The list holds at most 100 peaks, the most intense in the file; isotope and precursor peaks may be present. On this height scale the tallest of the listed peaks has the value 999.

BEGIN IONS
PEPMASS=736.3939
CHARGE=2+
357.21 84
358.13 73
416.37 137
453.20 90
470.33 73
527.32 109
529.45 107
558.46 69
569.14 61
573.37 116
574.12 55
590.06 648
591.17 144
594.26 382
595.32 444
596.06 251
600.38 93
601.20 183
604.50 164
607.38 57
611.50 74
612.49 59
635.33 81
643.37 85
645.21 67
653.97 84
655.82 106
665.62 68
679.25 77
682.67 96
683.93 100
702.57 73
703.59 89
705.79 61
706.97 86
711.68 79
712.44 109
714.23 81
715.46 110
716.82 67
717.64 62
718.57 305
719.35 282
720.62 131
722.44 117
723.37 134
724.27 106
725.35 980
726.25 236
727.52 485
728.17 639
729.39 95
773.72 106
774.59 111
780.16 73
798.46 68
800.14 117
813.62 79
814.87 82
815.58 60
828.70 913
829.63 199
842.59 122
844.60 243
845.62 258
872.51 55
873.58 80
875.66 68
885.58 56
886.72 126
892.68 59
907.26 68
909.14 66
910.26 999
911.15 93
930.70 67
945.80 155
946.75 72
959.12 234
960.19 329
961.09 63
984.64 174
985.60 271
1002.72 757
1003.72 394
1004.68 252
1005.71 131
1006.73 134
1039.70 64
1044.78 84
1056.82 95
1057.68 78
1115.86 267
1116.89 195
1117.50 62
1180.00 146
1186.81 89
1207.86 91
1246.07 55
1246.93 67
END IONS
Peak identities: 357.21 b3, 416.37 y3, 470.33 b4, 527.32 b5, 529.45 y4, 558.46 y10^2, 600.38 y5, 611.50 b6-17, 711.68 y6-18, 727.52 precursor-18^2, 844.60 y7, 872.51 b8, 945.80 y8, 946.75 y8+i, 984.64 y9-18, 985.60 y9-17, 1002.72 y9, 1003.72 y9+i, 1039.70 b10-17, 1056.82 b10, 1057.68 b10+i, 1115.86 y10, 1116.89 y10+i
Interpretation: LNEIGTDEALQLR (99%)
Order taken from the database: L1-E3, D7-E8, Q11-R13

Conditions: organism=Selaginella moellendorffii. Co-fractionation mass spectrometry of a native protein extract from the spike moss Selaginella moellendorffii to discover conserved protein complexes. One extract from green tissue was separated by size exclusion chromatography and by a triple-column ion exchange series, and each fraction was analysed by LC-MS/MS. Peptides were produced with trypsin as the protease. Acquired on Orbitrap Fusion Lumos. Fragments were measured at unit resolution, so match them within 0.5 m/z.